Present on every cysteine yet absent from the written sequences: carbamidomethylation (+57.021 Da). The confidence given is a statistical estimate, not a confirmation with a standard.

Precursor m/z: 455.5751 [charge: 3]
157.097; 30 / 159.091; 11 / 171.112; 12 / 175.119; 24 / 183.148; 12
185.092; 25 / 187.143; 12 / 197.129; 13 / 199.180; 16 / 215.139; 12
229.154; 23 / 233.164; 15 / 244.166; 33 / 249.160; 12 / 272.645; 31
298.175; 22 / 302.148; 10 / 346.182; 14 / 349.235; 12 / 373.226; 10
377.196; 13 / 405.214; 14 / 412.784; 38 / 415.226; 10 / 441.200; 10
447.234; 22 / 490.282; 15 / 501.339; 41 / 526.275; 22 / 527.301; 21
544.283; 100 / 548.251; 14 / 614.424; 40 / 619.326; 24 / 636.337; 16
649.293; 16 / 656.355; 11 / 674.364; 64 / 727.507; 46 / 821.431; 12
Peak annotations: 175.119 y1 | 272.645 y5^2 | 302.148 internal FPG | 346.182 y3 | 373.226 b3 | 447.234 y4 | 526.275 y5-H2O | 527.301 b5 | 544.283 y5 | 656.355 b6-H2O | 674.364 b6 | 821.431 b7
First choice: KPFPGFFPTNGR (99%)
Modifications: none | Elemental formula: C66H93N17O15 | Theoretical neutral mass: 1363.7037 Da | Bonds covered: 7 of 11 | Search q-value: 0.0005 | Protein's organism: Aquifex aeolicus | Precursor neutral mass: 1363.703 Da | Residues whose order the peaks leave open: K1-F3, P4-G5, N10-G11

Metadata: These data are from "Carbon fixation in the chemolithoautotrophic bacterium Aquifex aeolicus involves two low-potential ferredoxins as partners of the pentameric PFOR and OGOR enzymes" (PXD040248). Organism of origin: Aquifex aeolicus. Experimental condition: strain: VF5; material: cells; medium: SME mineral medium with thiosulfate under H2/CO2; time: late exponential phase; extract: total protein extract (5% SDS), S-Trap digestion. Proteins were proteolysed with trypsin. Note that the data were acquired on Q Exactive with HCD fragmentation.